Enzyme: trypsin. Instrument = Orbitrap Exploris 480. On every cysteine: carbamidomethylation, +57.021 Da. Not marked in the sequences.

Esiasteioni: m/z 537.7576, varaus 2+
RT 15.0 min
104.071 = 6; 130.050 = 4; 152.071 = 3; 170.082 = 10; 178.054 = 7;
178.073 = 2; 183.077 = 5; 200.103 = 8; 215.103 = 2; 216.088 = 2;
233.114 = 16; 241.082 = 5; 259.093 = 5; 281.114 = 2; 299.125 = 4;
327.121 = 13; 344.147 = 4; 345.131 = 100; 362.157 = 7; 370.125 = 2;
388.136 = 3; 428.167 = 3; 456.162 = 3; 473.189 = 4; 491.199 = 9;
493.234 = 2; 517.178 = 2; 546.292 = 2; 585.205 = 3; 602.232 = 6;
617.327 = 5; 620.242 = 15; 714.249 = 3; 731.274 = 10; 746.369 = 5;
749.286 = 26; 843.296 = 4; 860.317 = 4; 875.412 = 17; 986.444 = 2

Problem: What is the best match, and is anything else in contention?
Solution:
#1 AQEEAERLE, 0.99

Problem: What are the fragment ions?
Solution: y1-H2O (130.050) | b2-NH3 (183.077) | b2 (200.103) | y8-H2O++ (493.234) | y4 (546.292) | y5 (617.327) | y6 (746.369) | y7 (875.412) | y8-NH3 (986.444)

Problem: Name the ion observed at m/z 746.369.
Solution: m/z 746.369 is identified as y6, representing the last 6 residues (EAERLE), charge 1+.

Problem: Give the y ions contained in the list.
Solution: y4, y5, y6 and y7.

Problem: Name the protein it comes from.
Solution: Ezrin (EZR, P15311), residues 382 to 390.

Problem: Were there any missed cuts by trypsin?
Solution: n = 1; after R7.